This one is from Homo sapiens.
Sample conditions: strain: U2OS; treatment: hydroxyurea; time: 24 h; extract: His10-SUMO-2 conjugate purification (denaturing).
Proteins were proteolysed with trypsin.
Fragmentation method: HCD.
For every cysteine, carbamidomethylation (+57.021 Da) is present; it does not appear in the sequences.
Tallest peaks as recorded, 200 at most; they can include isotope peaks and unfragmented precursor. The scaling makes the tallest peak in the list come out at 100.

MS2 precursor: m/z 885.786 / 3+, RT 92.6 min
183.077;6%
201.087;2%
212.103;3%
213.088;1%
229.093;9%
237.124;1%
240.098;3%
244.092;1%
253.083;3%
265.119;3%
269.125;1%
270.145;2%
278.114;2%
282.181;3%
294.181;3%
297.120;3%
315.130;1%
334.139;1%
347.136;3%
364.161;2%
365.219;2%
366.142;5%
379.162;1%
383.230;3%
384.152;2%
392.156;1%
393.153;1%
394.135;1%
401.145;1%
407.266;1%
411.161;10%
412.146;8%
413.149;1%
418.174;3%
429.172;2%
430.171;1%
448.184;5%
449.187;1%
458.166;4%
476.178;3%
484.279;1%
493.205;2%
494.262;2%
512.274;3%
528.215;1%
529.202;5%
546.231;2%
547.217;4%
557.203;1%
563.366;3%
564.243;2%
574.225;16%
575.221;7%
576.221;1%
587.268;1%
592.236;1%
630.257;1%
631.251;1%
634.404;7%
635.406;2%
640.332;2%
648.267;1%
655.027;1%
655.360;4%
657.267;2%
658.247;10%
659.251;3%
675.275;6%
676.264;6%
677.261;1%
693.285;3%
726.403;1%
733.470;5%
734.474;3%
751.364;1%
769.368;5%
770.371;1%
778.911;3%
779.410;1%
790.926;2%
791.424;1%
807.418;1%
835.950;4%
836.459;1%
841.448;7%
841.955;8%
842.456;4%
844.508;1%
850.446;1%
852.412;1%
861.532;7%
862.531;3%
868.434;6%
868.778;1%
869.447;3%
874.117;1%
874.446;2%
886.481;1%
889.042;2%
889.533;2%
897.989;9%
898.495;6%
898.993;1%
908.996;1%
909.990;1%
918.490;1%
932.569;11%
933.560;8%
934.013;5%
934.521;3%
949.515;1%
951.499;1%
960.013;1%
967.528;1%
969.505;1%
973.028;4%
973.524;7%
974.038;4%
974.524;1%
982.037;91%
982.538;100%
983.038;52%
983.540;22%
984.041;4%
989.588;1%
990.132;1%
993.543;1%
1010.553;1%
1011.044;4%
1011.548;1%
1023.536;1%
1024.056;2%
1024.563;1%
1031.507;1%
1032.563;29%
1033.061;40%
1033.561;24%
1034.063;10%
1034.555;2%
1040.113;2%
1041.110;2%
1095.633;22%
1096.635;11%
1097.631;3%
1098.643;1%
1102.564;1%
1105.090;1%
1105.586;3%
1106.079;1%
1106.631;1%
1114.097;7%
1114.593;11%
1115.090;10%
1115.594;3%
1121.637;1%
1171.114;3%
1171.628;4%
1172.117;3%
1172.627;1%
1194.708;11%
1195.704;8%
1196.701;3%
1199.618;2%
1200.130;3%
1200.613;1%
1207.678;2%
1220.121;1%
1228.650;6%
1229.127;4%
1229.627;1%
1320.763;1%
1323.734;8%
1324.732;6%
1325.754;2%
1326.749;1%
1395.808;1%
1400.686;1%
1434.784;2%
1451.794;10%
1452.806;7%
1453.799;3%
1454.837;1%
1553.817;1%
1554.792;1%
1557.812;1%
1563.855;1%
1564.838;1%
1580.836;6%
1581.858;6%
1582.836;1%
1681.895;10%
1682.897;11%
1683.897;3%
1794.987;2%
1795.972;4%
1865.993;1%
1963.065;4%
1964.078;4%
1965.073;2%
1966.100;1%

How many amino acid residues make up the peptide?
Residue count: 24.

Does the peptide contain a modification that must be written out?
No, none to report.

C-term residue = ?
Lysine (K)

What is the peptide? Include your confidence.
EAGGNYTPALTEQEVYAQVARLFK - near certain

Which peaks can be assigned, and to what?
294.181 → y2+
407.266 → y3+
563.366 → y4+
634.404 → y5+
733.470 → y6+
861.532 → y7+
932.569 → y8+
1095.633 → y9+
1194.708 → y10+
1323.734 → y11+
1451.794 → y12+
726.403 → y12++
1580.836 → y13+
790.926 → y13++
1681.895 → y14+
841.448 → y14++
1794.987 → y15+
897.989 → y15++
1865.993 → y16+
1963.065 → y17+
982.037 → y17++
1032.563 → y18++
1114.097 → y19++
1171.114 → y20++
1199.618 → y21++
201.087 → b2+
315.130 → b4+
429.172 → b5+
592.236 → b6+
693.285 → b7+
844.508 → y7-NH3+
1434.784 → y12-NH3+
973.028 → y17-H2O++
973.524 → y17-NH3++
1024.056 → y18-NH3++
1105.090 → y19-H2O++
1105.586 → y19-NH3++
183.077 → b2-H2O+
240.098 → b3-H2O+
297.120 → b4-H2O+
411.161 → b5-H2O+
412.146 → b5-NH3+
574.225 → b6-H2O+
675.275 → b7-H2O+
676.264 → b7-NH3+
564.243 → a6+
229.093 → internal GGN
237.124 → internal YT-CO
265.119 → internal YT
270.145 → internal TPA
278.114 → internal NY
282.181 → internal PAL
379.162 → internal NYT
383.230 → internal TPAL
392.156 → internal GGNY
512.274 → internal PALTE
640.332 → internal PALTEQ
413.149 → b5-NH3+ isotope
635.406 → y5+ isotope
734.474 → y6+ isotope
791.424 → y13++ isotope
841.955 → y14++ isotope
842.456 → y14++ 2nd isotope
862.531 → y7+ isotope
898.495 → y15++ isotope
898.993 → y15++ 2nd isotope
982.538 → y17++ isotope
983.038 → y17++ 2nd isotope
983.540 → y17++ 3rd isotope
1024.563 → y18-NH3++ isotope
1033.061 → y18++ isotope
1033.561 → y18++ 2nd isotope
1034.063 → y18++ 3rd isotope
1096.635 → y9+ isotope
1097.631 → y9+ 2nd isotope
1098.643 → y9+ 3rd isotope
1106.079 → y19-NH3++ isotope
1114.593 → y19++ isotope
1115.090 → y19++ 2nd isotope
1115.594 → y19++ 3rd isotope
1195.704 → y10+ isotope
1196.701 → y10+ 2nd isotope
1200.130 → y21++ isotope
1324.732 → y11+ isotope
1452.806 → y12+ isotope
1453.799 → y12+ 2nd isotope
1682.897 → y14+ isotope
1683.897 → y14+ 2nd isotope
1964.078 → y17+ isotope
1965.073 → y17+ 2nd isotope

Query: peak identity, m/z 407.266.
The ion y3+ gives the peak at m/z 407.266; it corresponds to the last 3 residues (LFK), charge 1+.

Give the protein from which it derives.
Paired amphipathic helix protein Sin3a (SIN3A, Q96ST3), residues 344 to 367.

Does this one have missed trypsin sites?
Missed after R21; count 1.